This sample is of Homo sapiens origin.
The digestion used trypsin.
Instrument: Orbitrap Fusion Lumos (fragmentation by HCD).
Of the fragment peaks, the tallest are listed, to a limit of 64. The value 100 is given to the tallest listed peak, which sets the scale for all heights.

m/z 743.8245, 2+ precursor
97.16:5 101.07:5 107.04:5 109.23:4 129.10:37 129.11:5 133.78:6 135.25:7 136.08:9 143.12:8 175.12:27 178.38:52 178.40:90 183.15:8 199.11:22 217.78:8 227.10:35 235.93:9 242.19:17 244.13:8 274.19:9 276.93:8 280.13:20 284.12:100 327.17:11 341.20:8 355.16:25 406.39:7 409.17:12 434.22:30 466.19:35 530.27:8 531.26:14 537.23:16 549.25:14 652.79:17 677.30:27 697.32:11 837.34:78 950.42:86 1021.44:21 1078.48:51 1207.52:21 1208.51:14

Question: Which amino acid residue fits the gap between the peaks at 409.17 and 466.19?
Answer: With a residue mass of 57.02, glycine (G) matches the gap of 57.02.

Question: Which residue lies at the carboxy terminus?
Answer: Arginine (R)

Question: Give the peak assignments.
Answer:
* 175.12 = y(1)
* 274.19 = y(2)
* 434.22 = y(3)
* 549.25 = y(4)
* 677.30 = y(5)
* 837.34 = y(6)
* 950.42 = y(7)
* 1021.44 = y(8)
* 1078.48 = y(9)
* 1207.52 = y(10)
* 652.79 = y(11)^2
* 280.13 = b(3)
* 409.17 = b(4)
* 466.19 = b(5)
* 537.23 = b(6)
* 199.11 = internal PE-28
* 227.10 = internal PE
* 284.12 = internal PEG
* 355.16 = internal APEG
* 101.07 = imm. Q

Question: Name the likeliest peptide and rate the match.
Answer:
* (pyro)-QAPEGALC(cam)QDC(cam)VR	99%